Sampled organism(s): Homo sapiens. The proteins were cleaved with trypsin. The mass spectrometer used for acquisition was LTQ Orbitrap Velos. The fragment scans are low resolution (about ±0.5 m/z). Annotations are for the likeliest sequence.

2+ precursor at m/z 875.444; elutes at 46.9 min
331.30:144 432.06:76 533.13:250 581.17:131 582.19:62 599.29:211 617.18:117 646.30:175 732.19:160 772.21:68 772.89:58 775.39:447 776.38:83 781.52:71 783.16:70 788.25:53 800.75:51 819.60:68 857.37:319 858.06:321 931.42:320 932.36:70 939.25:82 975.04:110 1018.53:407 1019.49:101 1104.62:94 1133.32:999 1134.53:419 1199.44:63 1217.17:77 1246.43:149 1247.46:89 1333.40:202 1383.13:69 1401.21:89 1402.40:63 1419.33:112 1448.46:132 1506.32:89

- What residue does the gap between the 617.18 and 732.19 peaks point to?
  Here the gap is 115.01, a match for aspartate (D) with its residue mass of 115.03.

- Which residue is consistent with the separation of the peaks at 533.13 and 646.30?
  Subtraction gives 113.17, which matches the residue mass of leucine or isoleucine (L/I) (113.08).

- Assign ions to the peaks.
  331.30  y3
432.06  y4
533.13  y5
599.29  b6-H2O
617.18  b6
646.30  y6
732.19  b7
772.21  y15-H2O++
775.39  y7
776.38  y7 13C
781.52  y15++
857.37  y8-NH3
931.42  y9
932.36  y9 13C
1018.53  y10
1019.49  y10 13C
1133.32  y11
1199.44  b12-H2O
1246.43  y12
1247.46  y12 13C
1333.40  y13
1419.33  b14
1448.46  y14
1506.32  b15

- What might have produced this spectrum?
  #1 TSIDSIDSGVELTTSPK, probability 99%